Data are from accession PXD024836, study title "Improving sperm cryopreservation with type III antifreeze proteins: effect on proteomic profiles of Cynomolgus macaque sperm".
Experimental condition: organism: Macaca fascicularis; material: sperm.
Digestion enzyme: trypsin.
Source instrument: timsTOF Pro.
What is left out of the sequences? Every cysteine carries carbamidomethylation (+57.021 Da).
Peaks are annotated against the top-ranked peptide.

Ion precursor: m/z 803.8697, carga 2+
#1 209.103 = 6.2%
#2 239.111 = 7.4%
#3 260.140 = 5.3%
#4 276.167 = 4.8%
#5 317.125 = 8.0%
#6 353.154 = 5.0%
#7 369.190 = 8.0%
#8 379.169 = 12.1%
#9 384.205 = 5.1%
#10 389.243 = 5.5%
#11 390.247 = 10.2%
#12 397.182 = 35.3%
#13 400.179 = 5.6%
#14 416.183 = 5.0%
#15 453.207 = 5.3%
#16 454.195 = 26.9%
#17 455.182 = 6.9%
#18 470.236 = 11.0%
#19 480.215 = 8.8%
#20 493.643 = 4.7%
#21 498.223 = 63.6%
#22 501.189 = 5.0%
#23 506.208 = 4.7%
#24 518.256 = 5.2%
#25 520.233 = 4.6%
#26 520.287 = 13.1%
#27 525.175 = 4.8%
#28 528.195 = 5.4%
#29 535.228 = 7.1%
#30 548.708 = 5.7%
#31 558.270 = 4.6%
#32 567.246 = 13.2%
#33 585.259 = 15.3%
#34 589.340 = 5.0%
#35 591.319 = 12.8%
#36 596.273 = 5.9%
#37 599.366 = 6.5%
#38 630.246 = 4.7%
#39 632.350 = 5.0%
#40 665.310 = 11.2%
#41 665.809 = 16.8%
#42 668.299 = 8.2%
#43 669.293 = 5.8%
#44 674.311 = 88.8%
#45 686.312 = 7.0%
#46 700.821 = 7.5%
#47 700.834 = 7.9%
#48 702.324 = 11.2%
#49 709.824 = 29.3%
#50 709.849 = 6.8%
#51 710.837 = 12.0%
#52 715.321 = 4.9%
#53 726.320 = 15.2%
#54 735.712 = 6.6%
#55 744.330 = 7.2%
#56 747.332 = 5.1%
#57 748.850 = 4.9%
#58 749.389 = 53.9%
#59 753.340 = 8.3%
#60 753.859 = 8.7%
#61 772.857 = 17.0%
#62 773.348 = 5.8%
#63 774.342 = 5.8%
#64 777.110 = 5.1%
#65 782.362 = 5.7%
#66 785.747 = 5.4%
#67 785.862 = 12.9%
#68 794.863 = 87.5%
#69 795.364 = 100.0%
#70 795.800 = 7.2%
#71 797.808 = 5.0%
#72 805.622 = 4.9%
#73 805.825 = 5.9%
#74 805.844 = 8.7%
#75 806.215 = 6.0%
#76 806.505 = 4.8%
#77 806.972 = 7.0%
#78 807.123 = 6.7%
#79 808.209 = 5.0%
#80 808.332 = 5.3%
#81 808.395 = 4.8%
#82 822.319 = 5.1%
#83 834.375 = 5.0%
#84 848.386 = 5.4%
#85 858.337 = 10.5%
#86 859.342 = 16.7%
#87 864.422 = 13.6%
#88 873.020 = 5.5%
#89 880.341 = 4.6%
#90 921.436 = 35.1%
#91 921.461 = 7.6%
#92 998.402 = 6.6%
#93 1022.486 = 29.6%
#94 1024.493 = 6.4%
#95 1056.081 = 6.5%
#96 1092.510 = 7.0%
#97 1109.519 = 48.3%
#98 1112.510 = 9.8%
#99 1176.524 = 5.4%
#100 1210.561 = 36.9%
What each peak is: y2 = 276.17, y3 = 389.24, y4 = 520.29, y5 = 591.32, y7 = 749.39, y8 = 864.42, y9 = 921.44, y10 = 1022.49, y11 = 1109.52, y12 = 1210.56, y13^2 = 674.31, y14^2 = 709.85, y15^2 = 753.34, b4 = 397.18, b5 = 498.22, b6 = 585.26, b7 = 686.31, b9 = 858.34, y11-NH3 = 1092.51, y13-H2O^2 = 665.31, y13-NH3^2 = 665.81, y14-H2O^2 = 700.83, y15-H2O^2 = 744.33, b4-H2O = 379.17, b5-H2O = 480.22, b6-H2O = 567.25, b7-H2O = 668.30, b11-H2O = 998.40, b12-H2O^2 = 535.23, a5 = 470.24, prec-H2O^2 = 794.86, prec-NH3^2 = 795.36, int AH = 209.10, int HT = 239.11
Candidates, best first: {"TSAHTSTGDGTAMITR": "confident, 99%"}
Modifications: none
Monoisotopic mass: 1605.7417 Da
Bond coverage: 13 of 15
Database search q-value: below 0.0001
Neutral mass: 1605.725 Da